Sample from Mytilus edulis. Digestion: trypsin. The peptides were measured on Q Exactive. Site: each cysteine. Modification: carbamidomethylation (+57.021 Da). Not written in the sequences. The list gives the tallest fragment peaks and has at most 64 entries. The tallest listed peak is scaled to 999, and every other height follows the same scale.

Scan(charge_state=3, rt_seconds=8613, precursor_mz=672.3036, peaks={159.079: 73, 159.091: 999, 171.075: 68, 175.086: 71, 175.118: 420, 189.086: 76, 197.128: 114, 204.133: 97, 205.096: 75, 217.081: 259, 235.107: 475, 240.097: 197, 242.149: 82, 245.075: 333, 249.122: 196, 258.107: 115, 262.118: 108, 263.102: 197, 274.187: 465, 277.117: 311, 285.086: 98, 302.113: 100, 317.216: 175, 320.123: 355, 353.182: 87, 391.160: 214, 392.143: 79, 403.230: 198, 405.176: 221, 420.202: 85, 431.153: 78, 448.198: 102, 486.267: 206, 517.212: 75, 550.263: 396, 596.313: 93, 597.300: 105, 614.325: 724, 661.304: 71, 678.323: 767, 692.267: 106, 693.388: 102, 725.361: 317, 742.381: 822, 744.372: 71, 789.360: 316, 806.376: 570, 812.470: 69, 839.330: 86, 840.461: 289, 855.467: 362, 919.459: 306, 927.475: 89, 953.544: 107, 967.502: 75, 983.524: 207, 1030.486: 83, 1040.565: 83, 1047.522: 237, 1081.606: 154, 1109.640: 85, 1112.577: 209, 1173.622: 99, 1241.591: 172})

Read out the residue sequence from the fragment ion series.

The precursor ion (m/z 672.3036, charge 3+) has a neutral mass of 2013.889 Da.

y-ion series, C-terminus onward, starting at 19.018 (water plus a proton):
y1 175.118: +156.100 = R
y2 274.187: +99.069 = V
y3 403.230: +129.043 = E
y4 550.263: +147.033 = M(+15.99)
y5 678.323: +128.060 = Q
y6 806.376: +128.053 = Q
y7 919.459: +113.083 = L/I
y8 1047.522: +128.063 = Q
Subtracting the last y ion from MH+: 967.37 = a gap (residues unknown)

b series, N-terminal end first, starting from the mass of a proton (1.007):
b? 262.118: +261.111 = a gap (could be F + N, in either order)
b? 448.198: +186.080 = W
b? 692.267: +244.069 = a gap (could be D + E, or M(+15.99) + P, in either order)
b? 839.330: +147.063 = F

Given the precursor mass, the b ion at 839.330 and the y ion at 1047.522 break bonds that are 129.05 apart: E

Sequence with mass gaps: {261.111}W{244.069}FEQLQQM(ox)EVR. L is written for L/I.

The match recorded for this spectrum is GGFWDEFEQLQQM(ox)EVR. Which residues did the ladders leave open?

261.111: GGF, 261.111 by calculation
244.069: DE, 244.070 by calculation
The peptide's calculated mass is 2013.889 Da.

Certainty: 0.99
Explained peaks: y1 at 175.118 | y2 at 274.187 | y3 at 403.230 | y4 at 550.263 | y5 at 678.323 | y6 at 806.376 | y7 at 919.459 | y8 at 1047.522 | b3 at 262.118 | b4 at 448.198 | b6 at 692.267 | b7 at 839.330 | y4-CH4SO at 486.267 | y5-CH4SO at 614.325 | y5-NH3 at 661.304 | y6-CH4SO at 742.381 | y6-NH3 at 789.360 | y7-CH4SO at 855.467 | y8-CH4SO at 983.524 | y8-NH3 at 1030.486 | a4 at 420.202 | int(DEF) at 392.143 | int(FEQ) at 405.176 | int(WDE) at 431.153 | imm(W) at 159.091